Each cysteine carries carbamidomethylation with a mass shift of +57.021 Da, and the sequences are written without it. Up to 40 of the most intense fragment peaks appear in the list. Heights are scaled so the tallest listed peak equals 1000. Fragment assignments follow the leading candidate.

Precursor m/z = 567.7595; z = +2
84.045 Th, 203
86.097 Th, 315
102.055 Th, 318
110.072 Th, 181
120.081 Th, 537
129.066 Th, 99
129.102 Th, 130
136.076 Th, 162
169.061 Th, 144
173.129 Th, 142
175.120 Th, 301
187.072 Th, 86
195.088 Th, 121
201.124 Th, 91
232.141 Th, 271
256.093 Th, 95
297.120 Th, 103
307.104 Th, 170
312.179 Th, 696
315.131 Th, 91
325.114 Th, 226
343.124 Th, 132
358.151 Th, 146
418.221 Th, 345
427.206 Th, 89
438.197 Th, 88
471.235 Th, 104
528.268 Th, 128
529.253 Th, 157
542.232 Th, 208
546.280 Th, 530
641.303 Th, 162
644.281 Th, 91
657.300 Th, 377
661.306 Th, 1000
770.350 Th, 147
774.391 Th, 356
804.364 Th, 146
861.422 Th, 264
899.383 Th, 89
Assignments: {"175.120": "y1", "232.141": "y2", "418.221": "y3", "546.280": "y4", "661.306": "y5", "774.391": "y6", "861.422": "y7", "187.072": "b2", "528.268": "y4-18", "529.253": "y4-17", "644.281": "y5-17", "169.061": "b2-18", "256.093": "b3-18", "343.124": "b4-18", "102.055": "a1", "173.129": "int. SL-28", "201.124": "int. SL", "84.045": "E-18 immonium", "86.097": "L/I immonium"}
First choice: EGSSLDQWGR - highly likely
Precursor error: -5.0 ppm
Matched intensity: 55%
Backbone bonds with an ion: 8 of 9
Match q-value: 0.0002
Neutral mass: 1133.504 Da
Order taken from the database: E1-G2

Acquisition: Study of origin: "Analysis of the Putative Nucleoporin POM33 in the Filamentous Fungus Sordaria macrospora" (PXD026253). Sample from Sordaria macrospora. Experimental condition: material: mycelium; medium: biomalt maize medium (BMM), liquid; time: 3 days growth; extract: anti-TagRFP-T pulldown, in-gel tryptic digest. Enzyme: trypsin. The experiment used Q Exactive HF as its mass spectrometer. Multiply charged fragments may be listed at their singly charged m/z, since the data were charge-deconvoluted.